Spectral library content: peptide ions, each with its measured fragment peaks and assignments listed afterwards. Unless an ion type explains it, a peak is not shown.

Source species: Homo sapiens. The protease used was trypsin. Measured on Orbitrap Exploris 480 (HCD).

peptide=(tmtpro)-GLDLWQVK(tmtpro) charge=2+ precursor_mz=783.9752
```text
(159.09,22%) "imm W"
(305.21,29%) "intact tag"
(315.15,7%) "WQ internal"
(362.24,18%) "b1"
(447.32,7%) "a2"
(451.32,49%) "y1"
(475.32,14%) "b2"
(550.39,26%) "y2"
(590.35,100%) "b3"
(661.42,9%) "y3-NH3"
(675.44,8%) "a4"
(678.45,19%) "y3"
(703.43,42%) "b4"
(861.52,19%) "a5"
(864.53,13%) "y4"
(889.51,28%) "b5"
(977.61,10%) "y5"
(989.57,6%) "a6"
(1017.57,32%) "b6"
(1116.64,7%) "b7"
```
Est. probability: 99%